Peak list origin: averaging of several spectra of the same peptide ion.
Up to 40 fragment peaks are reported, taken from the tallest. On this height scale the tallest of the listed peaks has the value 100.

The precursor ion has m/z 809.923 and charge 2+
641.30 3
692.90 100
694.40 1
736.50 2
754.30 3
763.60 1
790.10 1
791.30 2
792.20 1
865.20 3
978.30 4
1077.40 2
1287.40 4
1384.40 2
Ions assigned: [(865.20, "y7"), (978.30, "y8"), (1077.40, "y9"), (1287.40, "y11"), (692.90, "y12++"), (641.30, "b6"), (754.30, "b7")]
Rank 1: FSPPLVITEEDLMK [probable]
Chemical formula: C74H119N15O23S
Cleavages seen: 5 of 13
Organism: Schizosaccharomyces pombe
Residues the ladder does not order: F1-S2, P4-L5, T8-K14

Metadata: Sample organism: Schizosaccharomyces pombe. Acquired with CID fragmentation. Fragments were measured at unit resolution, so match them within 0.5 m/z.